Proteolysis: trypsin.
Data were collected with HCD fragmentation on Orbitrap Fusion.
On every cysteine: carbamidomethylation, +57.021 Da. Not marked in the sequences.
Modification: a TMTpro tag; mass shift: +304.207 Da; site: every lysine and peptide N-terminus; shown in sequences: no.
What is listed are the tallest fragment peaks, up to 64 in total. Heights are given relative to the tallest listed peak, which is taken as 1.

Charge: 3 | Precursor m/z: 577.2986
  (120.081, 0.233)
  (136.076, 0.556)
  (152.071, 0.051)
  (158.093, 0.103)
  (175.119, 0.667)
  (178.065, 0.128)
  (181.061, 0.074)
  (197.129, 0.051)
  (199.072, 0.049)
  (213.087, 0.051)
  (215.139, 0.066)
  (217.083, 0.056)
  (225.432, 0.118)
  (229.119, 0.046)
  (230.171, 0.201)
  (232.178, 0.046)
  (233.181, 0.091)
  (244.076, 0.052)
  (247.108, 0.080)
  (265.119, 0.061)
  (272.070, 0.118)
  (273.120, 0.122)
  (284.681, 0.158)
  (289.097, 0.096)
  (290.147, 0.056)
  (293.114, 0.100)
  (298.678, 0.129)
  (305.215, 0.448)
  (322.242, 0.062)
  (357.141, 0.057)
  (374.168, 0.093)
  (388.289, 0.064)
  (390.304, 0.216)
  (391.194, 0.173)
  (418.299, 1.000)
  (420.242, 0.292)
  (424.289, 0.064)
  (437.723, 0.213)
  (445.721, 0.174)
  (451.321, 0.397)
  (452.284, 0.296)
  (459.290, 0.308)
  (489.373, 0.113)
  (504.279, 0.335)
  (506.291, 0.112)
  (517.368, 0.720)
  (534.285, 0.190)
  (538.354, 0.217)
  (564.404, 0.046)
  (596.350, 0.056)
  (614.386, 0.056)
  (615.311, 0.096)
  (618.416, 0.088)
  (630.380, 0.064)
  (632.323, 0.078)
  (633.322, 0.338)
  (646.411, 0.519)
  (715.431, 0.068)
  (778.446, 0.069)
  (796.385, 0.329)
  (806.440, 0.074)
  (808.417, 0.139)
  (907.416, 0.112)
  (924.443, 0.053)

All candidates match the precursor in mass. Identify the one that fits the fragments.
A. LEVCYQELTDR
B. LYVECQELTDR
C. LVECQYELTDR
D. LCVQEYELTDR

Best fit: C
Matching the b and y ions to the spectrum gives 9 for A, 6 for B, 11 for C and 7 for D.

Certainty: firm
Peak annotations: [(136.08, "Y immonium"), (158.09, "y1-NH3+"), (175.12, "y1+"), (197.13, "internal LT-H2O"), (199.07, "internal TD-H2O"), (215.14, "internal LT"), (217.08, "internal TD"), (229.12, "internal VE"), (265.12, "internal YE-CO"), (273.12, "y2-NH3+"), (289.10, "internal CQ"), (290.15, "y2+"), (293.11, "internal YE"), (305.22, "tag ion"), (374.17, "y3-NH3+"), (390.30, "a1+"), (391.19, "y3+"), (418.30, "b1+"), (489.37, "a2+"), (504.28, "y4+"), (517.37, "b2+"), (615.31, "y5-H2O+"), (618.42, "a3+"), (633.32, "y5+"), (646.41, "b3+"), (778.45, "a4+"), (796.39, "y6+"), (806.44, "b4+"), (907.42, "y7-NH3+"), (924.44, "y7+")]